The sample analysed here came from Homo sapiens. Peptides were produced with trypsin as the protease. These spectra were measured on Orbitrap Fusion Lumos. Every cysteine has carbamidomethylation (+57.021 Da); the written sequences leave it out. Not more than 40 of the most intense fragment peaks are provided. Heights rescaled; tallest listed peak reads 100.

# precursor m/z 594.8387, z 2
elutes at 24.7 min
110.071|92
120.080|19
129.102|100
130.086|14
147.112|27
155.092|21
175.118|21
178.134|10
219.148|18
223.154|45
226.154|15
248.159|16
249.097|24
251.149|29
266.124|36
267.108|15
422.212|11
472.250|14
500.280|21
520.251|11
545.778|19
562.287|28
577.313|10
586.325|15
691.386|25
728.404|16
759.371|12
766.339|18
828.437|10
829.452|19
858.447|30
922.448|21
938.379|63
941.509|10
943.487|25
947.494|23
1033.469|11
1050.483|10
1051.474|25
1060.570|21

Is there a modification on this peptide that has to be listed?
No reportable modification.

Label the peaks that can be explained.
147.112: y1+ +K
248.159: y2+ +T
947.494: y8+
1060.570: y9+ +L
828.437: b7+
941.509: b8+ +I
129.102: y1-H2O+
130.086: y1-NH3+
586.325: parent-NH3++
110.071: H immonium

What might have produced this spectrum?
* KLGTHYQITK	confident

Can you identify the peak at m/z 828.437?
The ion observed at m/z 828.437 is b7+. It represents the first 7 residues (KLGTHYQ), charge 1+.

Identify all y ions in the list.
y1, y2, y8 and y9.